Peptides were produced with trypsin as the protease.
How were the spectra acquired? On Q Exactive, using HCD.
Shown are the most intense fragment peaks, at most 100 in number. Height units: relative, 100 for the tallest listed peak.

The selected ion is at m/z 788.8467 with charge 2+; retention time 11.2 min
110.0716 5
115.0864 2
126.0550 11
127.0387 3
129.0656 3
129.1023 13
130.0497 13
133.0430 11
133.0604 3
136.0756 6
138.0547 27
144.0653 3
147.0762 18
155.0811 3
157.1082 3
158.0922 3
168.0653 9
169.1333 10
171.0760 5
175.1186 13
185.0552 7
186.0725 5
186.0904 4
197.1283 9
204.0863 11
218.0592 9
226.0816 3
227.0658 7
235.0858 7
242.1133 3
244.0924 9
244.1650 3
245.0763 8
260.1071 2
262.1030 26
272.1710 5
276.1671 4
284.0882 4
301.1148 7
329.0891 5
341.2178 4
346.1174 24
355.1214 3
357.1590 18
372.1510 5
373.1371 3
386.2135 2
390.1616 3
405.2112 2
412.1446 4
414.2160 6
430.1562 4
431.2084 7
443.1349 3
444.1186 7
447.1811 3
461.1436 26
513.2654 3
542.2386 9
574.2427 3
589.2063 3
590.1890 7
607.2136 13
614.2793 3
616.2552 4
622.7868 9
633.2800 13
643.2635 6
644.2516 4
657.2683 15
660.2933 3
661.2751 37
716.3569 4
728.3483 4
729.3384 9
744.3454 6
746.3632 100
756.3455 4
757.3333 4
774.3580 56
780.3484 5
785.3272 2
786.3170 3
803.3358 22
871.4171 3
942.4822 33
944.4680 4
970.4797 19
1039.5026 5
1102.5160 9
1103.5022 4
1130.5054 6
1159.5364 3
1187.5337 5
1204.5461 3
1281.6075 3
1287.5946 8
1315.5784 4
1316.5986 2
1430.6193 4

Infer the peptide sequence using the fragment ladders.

Since the precursor at m/z 788.8467 has charge 2+, its neutral mass is 1575.679 Da.

y series read C-terminus first; origin at water plus a proton (19.018):
y1 147.0762: +128.0584 = Q
y2 262.1030: +115.0268 = D
y3 390.1616: +128.0586 = Q
y4 447.1811: +57.0195 = G
y5 607.2136: +160.0325 = C(+57.02)
y7 803.3358: +196.1222 = possibly P + V
Delta (MH+ - last y): 773.35 = a gap (residues unknown)

From a start of one proton (1.007), the b ions read from the N-terminal end:
b? 414.2160: +413.2087 = a gap (residues unknown)
b? 574.2427: +160.0267 = C(+57.02)
b? 661.2751: +87.0324 = S
b? 774.3580: +113.0829 = L/I
b? 871.4171: +97.0591 = P
b? 970.4797: +99.0626 = V
b? 1130.5054: +160.0257 = C(+57.02)
b? 1187.5337: +57.0283 = G
b? 1315.5784: +128.0447 = Q
b? 1430.6193: +115.0409 = D
MH+ less water exceeds the last b ion by 128.06, corresponding to Q

So far the sequence reads (413.2087 Da)C[+57.0215]SLPVC[+57.0215]GQDQ, with masses in place of the unread parts. L stands for leucine or isoleucine, which have the same mass.

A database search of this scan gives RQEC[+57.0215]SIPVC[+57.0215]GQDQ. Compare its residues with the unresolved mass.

413.2087 Da is RQE, whose residues add up to 413.202.
Total: 1575.677 Da calculated, 1575.679 Da from the precursor.

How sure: confident
Labelled peaks: y1 +Q = 147.0762, y2 +D = 262.1030, y3 +Q = 390.1616, y4 +G = 447.1811, y5 +C[+57.0215] = 607.2136, y7 +PV = 803.3358, b3 +RQE = 414.2160, b4 +C[+57.0215] = 574.2427, b5 +S = 661.2751, b6 +I = 774.3580, b7 +P = 871.4171, b8 +V = 970.4797, b9 +C[+57.0215] = 1130.5054, b10 +G = 1187.5337, b11 +Q = 1315.5784, b12 +D = 1430.6193, y1-H2O = 129.0656, y1-NH3 = 130.0497, y2-H2O = 244.0924, y2-NH3 = 245.0763, y3-H2O = 372.1510, y3-NH3 = 373.1371, y4-NH3 = 430.1562, y5-H2O = 589.2063, y5-NH3 = 590.1890, y7-H2O = 785.3272, y7-NH3 = 786.3170, b5-H2O = 643.2635, b5-NH3 = 644.2516, b6-H2O = 756.3455, b6-NH3 = 757.3333, a3 = 386.2135, a5 = 633.2800, a6 = 746.3632, a8 = 942.4822, a9 = 1102.5160, a10 = 1159.5364, a11 = 1287.5946, int(GQD) = 301.1148, int(C[+57.0215]GQ) = 346.1174, int(PVC[+57.0215]) = 357.1590, int(C[+57.0215]GQD) = 461.1436, int(PVC[+57.0215]GQ) = 542.2386, int(PVC[+57.0215]GQD) = 657.2683, imm. C(cam) = 133.0430